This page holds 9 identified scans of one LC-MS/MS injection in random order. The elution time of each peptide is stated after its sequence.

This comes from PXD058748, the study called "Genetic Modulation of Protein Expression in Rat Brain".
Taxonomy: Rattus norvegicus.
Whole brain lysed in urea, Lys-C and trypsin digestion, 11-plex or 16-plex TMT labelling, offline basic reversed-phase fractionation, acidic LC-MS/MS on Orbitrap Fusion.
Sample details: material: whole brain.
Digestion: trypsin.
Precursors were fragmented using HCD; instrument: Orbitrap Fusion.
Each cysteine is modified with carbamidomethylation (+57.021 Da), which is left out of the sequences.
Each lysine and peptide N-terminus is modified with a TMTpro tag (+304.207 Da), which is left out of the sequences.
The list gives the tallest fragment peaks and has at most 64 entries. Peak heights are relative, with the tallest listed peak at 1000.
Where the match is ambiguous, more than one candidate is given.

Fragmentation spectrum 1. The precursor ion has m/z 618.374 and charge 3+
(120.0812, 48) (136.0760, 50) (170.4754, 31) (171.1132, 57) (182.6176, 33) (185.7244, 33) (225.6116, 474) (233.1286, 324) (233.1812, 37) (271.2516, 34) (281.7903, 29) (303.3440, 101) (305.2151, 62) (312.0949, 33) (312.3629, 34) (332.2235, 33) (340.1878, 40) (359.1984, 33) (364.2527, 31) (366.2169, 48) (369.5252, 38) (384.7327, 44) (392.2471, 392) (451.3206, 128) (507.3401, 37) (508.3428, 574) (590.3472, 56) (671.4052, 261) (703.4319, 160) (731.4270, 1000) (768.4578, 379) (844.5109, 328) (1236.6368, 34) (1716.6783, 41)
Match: SPELLLGAPYGK [99%]
Identified fragments: {"b4": 731.43, "y2": 508.34, "b1": 392.25, "y4": 768.46, "b5": 844.51, "y3": 671.41, "a4": 703.43, "y1": 451.32, "intact tag": 305.22, "int LG": 171.11, "a3": 590.35, "immonium Y": 136.08, "y4++": 384.73, "int PEL": 340.19, "a1": 364.25}
Recorded at 104.0 min

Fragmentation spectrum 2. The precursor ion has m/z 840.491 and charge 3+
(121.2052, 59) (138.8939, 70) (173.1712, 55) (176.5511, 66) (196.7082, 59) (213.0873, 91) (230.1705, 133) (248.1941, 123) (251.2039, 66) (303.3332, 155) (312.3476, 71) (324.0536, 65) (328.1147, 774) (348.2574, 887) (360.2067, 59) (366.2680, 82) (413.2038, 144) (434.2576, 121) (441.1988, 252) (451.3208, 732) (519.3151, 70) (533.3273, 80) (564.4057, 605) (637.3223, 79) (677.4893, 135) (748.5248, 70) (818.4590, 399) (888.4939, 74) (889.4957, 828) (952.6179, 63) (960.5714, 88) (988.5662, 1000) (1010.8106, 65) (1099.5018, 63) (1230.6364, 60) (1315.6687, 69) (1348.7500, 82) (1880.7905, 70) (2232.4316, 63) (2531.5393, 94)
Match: EVLGDAVPDDILTEAILK [99%]
Identified fragments: {"b7": 988.57, "b6": 889.50, "int PDD": 328.11, "y1": 451.32, "y2": 564.41, "b5": 818.46, "int PDDI": 441.20, "y3": 677.49, "b1": 434.26, "int PD": 213.09, "a7": 960.57, "b2": 533.33, "y4": 748.52, "b10": 1315.67}
Recorded at 112.7 min

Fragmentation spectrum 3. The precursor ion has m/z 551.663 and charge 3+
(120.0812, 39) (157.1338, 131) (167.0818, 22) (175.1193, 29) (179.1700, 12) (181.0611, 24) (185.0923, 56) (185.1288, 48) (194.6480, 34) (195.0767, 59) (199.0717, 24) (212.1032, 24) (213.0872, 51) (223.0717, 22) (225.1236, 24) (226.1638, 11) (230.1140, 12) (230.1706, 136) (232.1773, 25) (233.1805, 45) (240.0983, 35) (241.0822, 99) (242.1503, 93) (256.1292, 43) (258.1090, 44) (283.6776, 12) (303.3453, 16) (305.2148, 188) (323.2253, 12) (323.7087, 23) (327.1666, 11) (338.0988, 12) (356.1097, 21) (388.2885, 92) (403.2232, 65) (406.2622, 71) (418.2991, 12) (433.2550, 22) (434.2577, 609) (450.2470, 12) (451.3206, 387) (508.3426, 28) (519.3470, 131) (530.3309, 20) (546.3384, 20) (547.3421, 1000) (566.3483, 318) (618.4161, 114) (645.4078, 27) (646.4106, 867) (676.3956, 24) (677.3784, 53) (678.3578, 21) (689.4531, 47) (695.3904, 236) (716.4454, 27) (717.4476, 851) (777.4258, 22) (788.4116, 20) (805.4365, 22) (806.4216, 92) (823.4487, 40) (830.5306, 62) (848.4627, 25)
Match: ELVALQEDK [99%]
Identified fragments: {"b2": 547.34, "b3": 646.41, "b4": 717.45, "b1": 434.26, "y1": 451.32, "y2": 566.35, "y3": 695.39, "intact tag": 305.21, "int AL-CO": 157.13, "a2": 519.35, "a3": 618.42, "int LQ": 242.15, "y4-NH3": 806.42, "a1": 406.26, "y4-H2O++": 403.22, "b5": 830.53, "y3-H2O": 677.38, "int AL": 185.13, "a4": 689.45, "int QE": 258.11, "y4": 823.45, "int QE-H2O": 240.10, "y4-H2O": 805.44, "y3-NH3": 678.36, "int QE-CO": 230.11, "y2++": 283.68, "y1++": 226.16}
Recorded at 97.6 min

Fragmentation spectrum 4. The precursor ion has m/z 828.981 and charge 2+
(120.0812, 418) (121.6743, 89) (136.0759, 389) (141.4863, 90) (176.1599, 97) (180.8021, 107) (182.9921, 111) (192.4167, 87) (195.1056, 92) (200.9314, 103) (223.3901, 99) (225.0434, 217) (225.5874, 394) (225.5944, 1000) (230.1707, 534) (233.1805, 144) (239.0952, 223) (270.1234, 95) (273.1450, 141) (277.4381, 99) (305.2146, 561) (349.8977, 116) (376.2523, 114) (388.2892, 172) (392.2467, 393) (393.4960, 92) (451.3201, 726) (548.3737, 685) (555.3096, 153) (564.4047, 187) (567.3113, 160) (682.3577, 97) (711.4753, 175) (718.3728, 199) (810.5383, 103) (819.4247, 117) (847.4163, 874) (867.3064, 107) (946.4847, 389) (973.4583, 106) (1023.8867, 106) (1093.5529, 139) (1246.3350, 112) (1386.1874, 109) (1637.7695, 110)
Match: SYYEVFLK [99%]
Identified fragments: {"b4": 847.42, "y1": 451.32, "intact tag": 305.21, "immonium F": 120.08, "b1": 392.25, "immonium Y": 136.08, "b5": 946.48, "b3": 718.37, "y2": 564.40, "y3": 711.48, "b2": 555.31, "b6": 1093.55, "a4": 819.42, "y4": 810.54}
Recorded at 103.9 min

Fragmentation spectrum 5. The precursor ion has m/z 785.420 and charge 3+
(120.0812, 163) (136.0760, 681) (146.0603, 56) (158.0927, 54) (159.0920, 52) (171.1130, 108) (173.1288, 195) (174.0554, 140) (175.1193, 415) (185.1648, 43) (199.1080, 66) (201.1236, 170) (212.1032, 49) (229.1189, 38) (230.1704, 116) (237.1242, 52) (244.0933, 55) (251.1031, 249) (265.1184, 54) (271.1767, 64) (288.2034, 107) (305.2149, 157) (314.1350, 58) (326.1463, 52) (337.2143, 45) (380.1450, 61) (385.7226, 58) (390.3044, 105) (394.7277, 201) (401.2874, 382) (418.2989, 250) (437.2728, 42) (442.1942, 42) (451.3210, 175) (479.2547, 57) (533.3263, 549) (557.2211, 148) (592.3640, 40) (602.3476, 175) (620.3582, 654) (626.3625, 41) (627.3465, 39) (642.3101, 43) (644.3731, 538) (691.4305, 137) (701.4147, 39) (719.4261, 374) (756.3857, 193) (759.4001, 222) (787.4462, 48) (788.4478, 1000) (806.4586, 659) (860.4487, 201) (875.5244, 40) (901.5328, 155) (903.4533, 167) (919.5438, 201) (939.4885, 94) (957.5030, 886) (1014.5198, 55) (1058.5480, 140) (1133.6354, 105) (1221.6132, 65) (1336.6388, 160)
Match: IDSVSLVDYTPTDQDLLR [99%]
Identified fragments: {"b5-H2O": 788.45, "y8": 957.50, "immonium Y": 136.08, "b5": 806.46, "b3": 620.36, "b2": 533.33, "y5": 644.37, "y1": 175.12, "y3": 401.29, "b4": 719.43, "b1": 418.30, "y6": 759.40, "b6": 919.54, "y7": 860.45, "int SL-CO": 173.13, "b3-H2O": 602.35, "int SL": 201.12, "y11": 1336.64, "intact tag": 305.21, "b6-H2O": 901.53, "int PTDQD": 557.22, "y9": 1058.55, "a4": 691.43, "int TP-CO": 171.11, "y2": 288.20, "b8": 1133.64, "a1": 390.30, "y8-H2O": 939.49, "int TP": 199.11, "y10": 1221.61, "y2-NH3": 271.18, "int DYT": 380.15, "int PTD": 314.14, "y8++": 479.25, "int DQ": 244.09, "int YT": 265.12, "y1-NH3": 158.09, "int YT-CO": 237.12, "int PTDQ": 442.19, "y5-H2O": 626.36, "a3": 592.36, "b4-H2O": 701.41, "y5-NH3": 627.35, "int DL": 229.12}
Recorded at 107.2 min

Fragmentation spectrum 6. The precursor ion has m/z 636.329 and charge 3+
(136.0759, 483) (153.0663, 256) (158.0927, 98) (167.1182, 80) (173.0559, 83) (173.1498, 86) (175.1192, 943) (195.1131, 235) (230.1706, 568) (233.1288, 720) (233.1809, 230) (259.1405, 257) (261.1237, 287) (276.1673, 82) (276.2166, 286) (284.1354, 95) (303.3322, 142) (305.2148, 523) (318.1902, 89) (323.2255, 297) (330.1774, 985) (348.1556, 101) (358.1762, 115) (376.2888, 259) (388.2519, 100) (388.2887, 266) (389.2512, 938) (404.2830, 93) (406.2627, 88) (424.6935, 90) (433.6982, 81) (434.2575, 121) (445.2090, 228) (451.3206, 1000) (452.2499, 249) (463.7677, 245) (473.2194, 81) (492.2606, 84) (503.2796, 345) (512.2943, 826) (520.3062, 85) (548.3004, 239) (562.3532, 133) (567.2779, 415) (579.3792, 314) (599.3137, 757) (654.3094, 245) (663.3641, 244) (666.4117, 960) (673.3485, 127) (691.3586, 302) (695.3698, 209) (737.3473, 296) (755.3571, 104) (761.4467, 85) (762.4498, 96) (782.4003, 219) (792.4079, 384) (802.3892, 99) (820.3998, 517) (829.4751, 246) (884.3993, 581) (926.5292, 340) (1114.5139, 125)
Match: M[Oxidation]DSTEPPYSQK [99%]
Identified fragments: {"y1": 451.32, "y3": 666.41, "y6++": 512.29, "b5": 884.40, "intact tag": 305.21, "b5-CH4SO": 820.40, "immonium Y": 136.08, "b2": 567.28, "b2-CH4SO": 503.28, "y5": 926.53, "y2": 579.38, "b4-CH4SO": 691.36, "b4-H2O": 737.35, "b1": 452.25, "y4": 829.48, "y5++": 463.77, "b3": 654.31, "int PPYS": 445.21, "y2-NH3": 562.35, "int PPY": 358.18, "b4": 755.36, "int PYS": 348.16}
Recorded at 70.8 min

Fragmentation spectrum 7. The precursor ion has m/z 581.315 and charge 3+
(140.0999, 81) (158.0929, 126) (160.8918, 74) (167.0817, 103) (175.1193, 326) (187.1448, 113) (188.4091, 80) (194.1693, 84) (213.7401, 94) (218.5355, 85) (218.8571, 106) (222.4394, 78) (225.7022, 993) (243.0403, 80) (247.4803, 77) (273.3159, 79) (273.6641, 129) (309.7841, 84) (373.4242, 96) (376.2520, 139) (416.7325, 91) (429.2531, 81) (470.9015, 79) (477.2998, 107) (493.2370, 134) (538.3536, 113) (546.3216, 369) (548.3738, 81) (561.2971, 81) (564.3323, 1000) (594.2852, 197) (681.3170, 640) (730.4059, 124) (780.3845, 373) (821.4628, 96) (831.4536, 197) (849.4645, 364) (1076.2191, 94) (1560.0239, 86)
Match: ATSPSTLVSTGSSSR [99%]
Identified fragments: {"b3": 564.33, "y7": 681.32, "y8": 780.38, "b3-H2O": 546.32, "b6": 849.46, "y1": 175.12, "y6": 594.29, "b6-H2O": 831.45, "b1": 376.25, "y5": 493.24, "y1-NH3": 158.09, "b5-H2O": 730.41, "b2": 477.30}
Recorded at 67.6 min

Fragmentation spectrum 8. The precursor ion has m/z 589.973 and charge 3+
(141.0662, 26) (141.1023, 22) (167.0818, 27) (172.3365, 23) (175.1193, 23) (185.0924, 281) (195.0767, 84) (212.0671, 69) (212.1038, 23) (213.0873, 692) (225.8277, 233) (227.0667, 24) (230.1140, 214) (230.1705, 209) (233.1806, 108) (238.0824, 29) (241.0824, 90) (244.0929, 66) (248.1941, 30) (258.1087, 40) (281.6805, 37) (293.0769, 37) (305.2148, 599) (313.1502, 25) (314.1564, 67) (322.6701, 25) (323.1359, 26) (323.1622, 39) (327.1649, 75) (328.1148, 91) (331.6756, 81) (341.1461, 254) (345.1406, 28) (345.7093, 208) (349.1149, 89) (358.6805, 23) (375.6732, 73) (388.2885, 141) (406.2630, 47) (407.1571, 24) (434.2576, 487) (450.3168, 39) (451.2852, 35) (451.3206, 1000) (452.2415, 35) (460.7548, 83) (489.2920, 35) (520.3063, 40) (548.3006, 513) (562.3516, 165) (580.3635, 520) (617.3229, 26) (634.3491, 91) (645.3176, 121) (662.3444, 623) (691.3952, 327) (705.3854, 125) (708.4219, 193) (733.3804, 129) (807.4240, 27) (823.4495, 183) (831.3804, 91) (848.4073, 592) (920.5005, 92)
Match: ENNADPDQEK [99%]
Identified fragments: {"y1": 451.32, "int DP": 213.09, "b3": 662.34, "intact tag": 305.21, "b5": 848.41, "y2": 580.36, "b2": 548.30, "b1": 434.26, "y3-NH3": 691.40, "int DP-CO": 185.09, "int PDQ": 341.15, "int QE-CO": 230.11, "y3-H2O++": 345.71, "y3": 708.42, "y4": 823.45, "y2-H2O": 562.35, "b4": 733.38, "a4": 705.39, "b3-NH3": 645.32, "y5": 920.50, "a3": 634.35, "int DPD": 328.11, "b5-NH3": 831.38, "y5++": 460.75, "int DQ": 244.09, "a1": 406.26, "int QE": 258.11, "a2": 520.31, "y2-H2O++": 281.68, "y5-NH3++": 452.24}
Recorded at 41.8 min

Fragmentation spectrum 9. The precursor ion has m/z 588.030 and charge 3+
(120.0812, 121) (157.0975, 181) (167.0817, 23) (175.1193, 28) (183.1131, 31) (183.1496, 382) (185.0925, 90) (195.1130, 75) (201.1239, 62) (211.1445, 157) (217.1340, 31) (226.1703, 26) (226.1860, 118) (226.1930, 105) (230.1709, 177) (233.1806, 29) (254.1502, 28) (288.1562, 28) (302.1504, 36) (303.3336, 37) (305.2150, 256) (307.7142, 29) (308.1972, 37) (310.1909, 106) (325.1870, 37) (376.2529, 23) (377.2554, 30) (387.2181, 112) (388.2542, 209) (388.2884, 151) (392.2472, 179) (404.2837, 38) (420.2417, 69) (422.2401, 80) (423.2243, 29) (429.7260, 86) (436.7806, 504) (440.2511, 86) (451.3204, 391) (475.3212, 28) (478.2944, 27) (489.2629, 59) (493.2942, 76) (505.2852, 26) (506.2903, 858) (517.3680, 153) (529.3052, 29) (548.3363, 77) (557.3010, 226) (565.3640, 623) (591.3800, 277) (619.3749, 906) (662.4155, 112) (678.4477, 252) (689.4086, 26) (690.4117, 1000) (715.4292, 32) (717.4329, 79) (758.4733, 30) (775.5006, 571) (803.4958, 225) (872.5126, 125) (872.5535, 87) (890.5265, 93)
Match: SNLALSPPLNK [99%]
Identified fragments: {"b4": 690.41, "b3": 619.37, "b2": 506.29, "y2": 565.36, "y4": 775.50, "y5++": 436.78, "y1": 451.32, "int PL-CO": 183.15, "a3": 591.38, "intact tag": 305.22, "y3": 678.45, "b5": 803.50, "y4++": 388.25, "int SP-CO": 157.10, "b1": 392.25, "int PL": 211.14, "b6-H2O": 872.51, "a4": 662.42, "b6": 890.53, "int SP": 185.09, "y5": 872.55, "int PPLN": 422.24, "y2-NH3": 548.34, "int PP": 195.11, "int LS": 201.12, "b2-NH3": 489.26, "int PLN": 325.19, "int PPL": 308.20, "int LS-H2O": 183.11, "y4-NH3": 758.47, "a2": 478.29, "int SP-H2O": 167.08}
Recorded at 100.1 min